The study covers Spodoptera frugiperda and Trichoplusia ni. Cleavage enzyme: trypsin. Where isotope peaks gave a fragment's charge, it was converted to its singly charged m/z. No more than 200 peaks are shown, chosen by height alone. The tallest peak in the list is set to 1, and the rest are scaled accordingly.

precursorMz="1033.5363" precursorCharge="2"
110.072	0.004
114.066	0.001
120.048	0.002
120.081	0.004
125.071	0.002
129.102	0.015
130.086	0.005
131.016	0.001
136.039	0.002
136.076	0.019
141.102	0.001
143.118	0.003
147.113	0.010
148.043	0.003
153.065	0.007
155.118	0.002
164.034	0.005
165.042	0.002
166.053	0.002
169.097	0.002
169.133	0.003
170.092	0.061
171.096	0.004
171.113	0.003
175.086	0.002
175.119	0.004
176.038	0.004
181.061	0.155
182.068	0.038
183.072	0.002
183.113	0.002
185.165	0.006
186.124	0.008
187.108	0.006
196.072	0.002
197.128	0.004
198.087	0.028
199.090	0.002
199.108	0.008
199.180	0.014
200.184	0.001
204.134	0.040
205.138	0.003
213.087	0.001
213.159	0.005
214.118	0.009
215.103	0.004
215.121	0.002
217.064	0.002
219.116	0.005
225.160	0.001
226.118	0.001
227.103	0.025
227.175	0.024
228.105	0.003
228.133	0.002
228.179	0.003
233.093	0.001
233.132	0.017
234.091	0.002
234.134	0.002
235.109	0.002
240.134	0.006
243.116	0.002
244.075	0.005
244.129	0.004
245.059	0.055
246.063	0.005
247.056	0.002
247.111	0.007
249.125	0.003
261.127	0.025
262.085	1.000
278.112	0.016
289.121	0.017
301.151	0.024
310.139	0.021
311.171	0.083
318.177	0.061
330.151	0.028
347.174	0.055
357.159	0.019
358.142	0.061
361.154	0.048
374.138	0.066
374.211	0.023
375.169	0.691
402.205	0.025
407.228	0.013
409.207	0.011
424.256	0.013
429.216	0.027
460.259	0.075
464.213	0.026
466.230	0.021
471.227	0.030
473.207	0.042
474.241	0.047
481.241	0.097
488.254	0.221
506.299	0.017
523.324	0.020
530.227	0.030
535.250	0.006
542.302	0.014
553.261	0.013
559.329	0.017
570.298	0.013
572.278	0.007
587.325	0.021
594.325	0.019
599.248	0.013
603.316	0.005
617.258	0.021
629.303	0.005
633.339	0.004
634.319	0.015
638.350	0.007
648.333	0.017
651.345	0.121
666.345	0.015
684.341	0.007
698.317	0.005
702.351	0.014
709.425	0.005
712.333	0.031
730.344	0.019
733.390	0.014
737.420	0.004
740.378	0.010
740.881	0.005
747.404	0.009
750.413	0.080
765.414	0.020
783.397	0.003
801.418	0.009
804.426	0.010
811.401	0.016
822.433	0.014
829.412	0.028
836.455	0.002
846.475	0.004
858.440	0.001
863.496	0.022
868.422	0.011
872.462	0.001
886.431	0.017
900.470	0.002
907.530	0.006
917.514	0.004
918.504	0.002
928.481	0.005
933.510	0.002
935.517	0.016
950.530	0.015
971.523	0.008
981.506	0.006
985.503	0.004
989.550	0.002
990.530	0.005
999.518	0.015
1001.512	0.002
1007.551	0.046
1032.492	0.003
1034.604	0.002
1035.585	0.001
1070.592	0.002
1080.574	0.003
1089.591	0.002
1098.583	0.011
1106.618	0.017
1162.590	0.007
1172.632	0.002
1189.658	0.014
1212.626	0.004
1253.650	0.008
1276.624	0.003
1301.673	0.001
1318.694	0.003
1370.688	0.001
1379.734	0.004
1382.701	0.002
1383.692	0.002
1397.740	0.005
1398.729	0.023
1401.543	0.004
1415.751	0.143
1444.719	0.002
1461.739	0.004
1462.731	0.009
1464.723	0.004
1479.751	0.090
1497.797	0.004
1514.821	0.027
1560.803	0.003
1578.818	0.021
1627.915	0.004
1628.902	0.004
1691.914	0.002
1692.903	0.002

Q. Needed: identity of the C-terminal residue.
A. K (lysine).

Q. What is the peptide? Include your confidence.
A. NM(ox)IIVPEM(ox)VGSIVGIYNGK
Conf.: confident, 99%

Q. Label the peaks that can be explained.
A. y1-H2O = 129.102 | y1-NH3 = 130.086 | imm. Y = 136.076 | int GI-CO = 143.118 | y1 = 147.113 | int VP-CO = 169.133 | int GI = 171.113 | int IV-CO = 185.165 | y2-H2O = 186.124 | y2-NH3 = 187.108 | int VP = 197.128 | b2-CH4SO = 198.087 | b2-CH4SO isotope = 199.090 | int PE-CO = 199.108 | int II-CO = 199.180 | int II-CO isotope = 200.184 | y2 = 204.134 | y2 isotope = 205.138 | int IV = 213.159 | int M(ox)V-CO = 219.116 | int VGS-H2O = 226.118 | int PE = 227.103 | int II = 227.175 | int PE isotope = 228.105 | int II isotope = 228.179 | int M(ox)I-CO = 233.132 | a2 = 234.091 | int M(ox)I-CO isotope = 234.134 | b2-H2O = 244.075 | int VGS = 244.129 | b2-NH3 = 245.059 | b2-NH3 isotope = 246.063 | int M(ox)V = 247.111 | int M(ox)I = 261.127 | b2 = 262.085 | int YN = 278.112 | y3-NH3 = 301.151 | b3-CH4SO = 311.171 | y3 = 318.177 | a3 = 347.174 | b3-H2O = 357.159 | b3-NH3 = 358.142 | int PEM(ox) = 374.138 | int M(ox)II = 374.211 | b3 = 375.169 | b4-CH4SO = 424.256 | a4 = 460.259 | y4-NH3 = 464.213 | b4-NH3 = 471.227 | int VPEM(ox) = 473.207 | y4 = 481.241 | b4 = 488.254 | b5-CH4SO = 523.324 | int PEM(ox)VG = 530.227 | a5 = 559.329 | b5-NH3 = 570.298 | b5 = 587.325 | y5 = 594.325 | int PEM(ox)VGS = 617.258 | y6-NH3 = 634.319 | y6 = 651.345 | y7-NH3 = 733.390 | y14^2+ = 740.378 | y14^2+ isotope = 740.881 | y7 = 750.413 | y8-NH3 = 846.475 | y8 = 863.496 | y9-NH3 = 933.510 | y9 = 950.530 | y10-H2O = 989.550 | y10-NH3 = 990.530 | y10 = 1007.551 | y11-NH3 = 1089.591 | y11 = 1106.618 | y12-CH4SO = 1189.658 | y12 = 1253.650 | y13-CH4SO = 1318.694 | y13 = 1382.701 | y14-CH4SO = 1415.751 | y14-H2O = 1461.739 | y14-NH3 = 1462.731 | y14 = 1479.751 | y15-CH4SO = 1514.821 | y15-H2O = 1560.803 | y15 = 1578.818 | y16-CH4SO = 1627.915 | y16 = 1691.914

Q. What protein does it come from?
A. 40S ribosomal protein S15 (LOC118274406, Q962R4, Spodoptera frugiperda), residues 84 to 102.

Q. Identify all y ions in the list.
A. y1, y2, y3, y4, y5, y6, y7, y8, y9, y10, y11, y12, y13, y14, y15 and y16.